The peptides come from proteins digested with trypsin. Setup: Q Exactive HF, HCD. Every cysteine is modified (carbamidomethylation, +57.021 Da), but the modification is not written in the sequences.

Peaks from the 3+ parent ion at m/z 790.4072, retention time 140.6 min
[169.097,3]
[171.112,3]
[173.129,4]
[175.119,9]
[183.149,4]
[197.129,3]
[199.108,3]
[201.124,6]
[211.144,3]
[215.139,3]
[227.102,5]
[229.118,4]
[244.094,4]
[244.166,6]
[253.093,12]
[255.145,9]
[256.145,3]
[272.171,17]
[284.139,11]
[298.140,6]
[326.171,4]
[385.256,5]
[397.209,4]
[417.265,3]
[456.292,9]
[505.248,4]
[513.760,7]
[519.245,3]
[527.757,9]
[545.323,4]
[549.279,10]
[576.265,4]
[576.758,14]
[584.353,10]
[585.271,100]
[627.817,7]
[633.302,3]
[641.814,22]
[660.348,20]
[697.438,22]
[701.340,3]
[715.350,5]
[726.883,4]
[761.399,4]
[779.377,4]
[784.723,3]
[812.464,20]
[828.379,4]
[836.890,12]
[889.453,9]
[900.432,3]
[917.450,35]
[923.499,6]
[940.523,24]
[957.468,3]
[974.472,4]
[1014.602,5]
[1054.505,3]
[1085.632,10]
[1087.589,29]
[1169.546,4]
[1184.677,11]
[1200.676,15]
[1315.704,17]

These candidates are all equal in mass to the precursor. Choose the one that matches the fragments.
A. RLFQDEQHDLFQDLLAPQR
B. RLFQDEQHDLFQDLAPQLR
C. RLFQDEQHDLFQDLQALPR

Candidate C: RLFQDEQHDLFQDLQALPR. Looking at matched b and y ions, we get 21 for A, 21 for B and 25 for C.

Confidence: secure, 99%
Peak labels: y1 175.12, y2 272.17, y3 385.26, y4 456.29, y5 584.35, y6 697.44, y7 812.46, y8 940.52, y9 1087.59, y10 1200.68, y11 1315.70, y12^2+ 726.88, b3 417.27, b4 545.32, b5 660.35, b7 917.45, b8 1054.51, b8^2+ 527.76, b9 1169.55, b9^2+ 585.27, b10^2+ 641.81, b11^2+ 715.35, b12^2+ 779.38, b13^2+ 836.89, b15^2+ 957.47, y2-17 255.15, y8-17 923.50, b7-17 900.43, b8-17^2+ 519.25, b9-18^2+ 576.27, b9-17^2+ 576.76, b10-17^2+ 633.30, b13-17^2+ 828.38, a7 889.45, parent-17^3+ 784.72, LP-28 internal 183.15, DL-28 internal 201.12, LP internal 211.14, DL internal 229.12, QD internal 244.09, HD internal 253.09